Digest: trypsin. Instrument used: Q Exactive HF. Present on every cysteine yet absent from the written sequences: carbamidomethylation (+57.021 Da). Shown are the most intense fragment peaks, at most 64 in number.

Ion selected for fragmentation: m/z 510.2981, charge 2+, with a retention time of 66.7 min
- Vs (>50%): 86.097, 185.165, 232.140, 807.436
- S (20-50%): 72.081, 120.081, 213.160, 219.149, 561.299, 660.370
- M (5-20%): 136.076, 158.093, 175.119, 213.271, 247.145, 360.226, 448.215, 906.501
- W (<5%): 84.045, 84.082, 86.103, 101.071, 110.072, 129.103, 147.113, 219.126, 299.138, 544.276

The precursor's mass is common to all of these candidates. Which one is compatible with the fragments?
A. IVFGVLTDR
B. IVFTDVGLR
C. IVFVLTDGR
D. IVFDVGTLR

(C)
Matched b and y ions per candidate: 6 for A, 6 for B, 9 for C and 6 for D.

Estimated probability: 0.99
Identified fragments:
175.119 y1
232.140 y2
448.215 y4
561.299 y5
660.370 y6
807.436 y7
906.501 y8
213.160 b2
360.226 b3
158.093 y1-NH3
544.276 y5-NH3
185.165 a2
219.149 VF-CO internal
247.145 VF internal
72.081 immonium V
86.097 immonium L/I
120.081 immonium F